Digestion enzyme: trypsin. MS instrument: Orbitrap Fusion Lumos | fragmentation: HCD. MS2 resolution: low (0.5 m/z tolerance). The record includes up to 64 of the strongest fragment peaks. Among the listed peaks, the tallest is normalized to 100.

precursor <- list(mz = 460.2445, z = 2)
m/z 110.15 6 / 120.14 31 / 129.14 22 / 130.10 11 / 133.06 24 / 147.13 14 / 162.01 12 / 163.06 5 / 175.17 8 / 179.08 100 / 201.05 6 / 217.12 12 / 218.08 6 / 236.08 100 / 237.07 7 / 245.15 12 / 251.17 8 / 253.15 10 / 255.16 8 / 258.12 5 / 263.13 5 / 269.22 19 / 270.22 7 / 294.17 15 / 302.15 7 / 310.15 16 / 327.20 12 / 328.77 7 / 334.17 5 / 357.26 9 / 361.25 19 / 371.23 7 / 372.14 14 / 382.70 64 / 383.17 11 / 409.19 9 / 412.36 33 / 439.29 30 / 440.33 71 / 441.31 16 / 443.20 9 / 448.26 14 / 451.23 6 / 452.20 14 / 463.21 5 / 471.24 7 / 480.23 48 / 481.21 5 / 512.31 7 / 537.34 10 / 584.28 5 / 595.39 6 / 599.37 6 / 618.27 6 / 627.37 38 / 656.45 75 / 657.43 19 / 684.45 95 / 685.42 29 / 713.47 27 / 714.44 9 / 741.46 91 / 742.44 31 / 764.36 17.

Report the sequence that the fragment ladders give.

The precursor ion (m/z 460.2445, charge 2+) has a neutral mass of 918.474 Da.

For the y series, read from the C-terminus and start from water plus a proton (19.018):
y1 179.08: +160.06 = C(+57.02)
y2 236.08: +57.00 = G
y3 383.17: +147.09 = F
y4 480.23: +97.06 = P
Step from the last y ion to MH+: 439.25 = residues not identified by this step

b ladder as read from the N-terminus, with a proton (1.007) as the base:
b2 270.22: +269.21 = a gap consistent with L/I + R
b3 327.20: +56.98 = G
b4 440.33: +113.13 = L/I
b5 537.34: +97.01 = P
b6 684.45: +147.11 = F
b7 741.46: +57.01 = G
The whole peptide (MH+ - H2O) lies 160.01 above the last b ion, matching C(+57.02)

Partial sequence: <gap 269.21>GLPFGC[Carbamidomethyl]. Leu and Ile weigh the same, so both are written L.

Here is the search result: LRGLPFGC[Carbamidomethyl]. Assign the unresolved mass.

269.21: LR, 269.185 by calculation
The peptide's calculated mass is 918.475 Da.

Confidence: 99%
Peaks accounted for:
120.14: imm F
179.08: y1
236.08: y2
253.15: b2-17
269.22: b5(2+)
270.22: b2
310.15: b3-17
327.20: b3
383.17: y3
440.33: b4
441.31: b4 isotope
451.23: precursor-18(2+)
480.23: y4
481.21: y4 isotope
537.34: b5
684.45: b6
685.42: b6 isotope
713.47: a7
741.46: b7
742.44: b7 isotope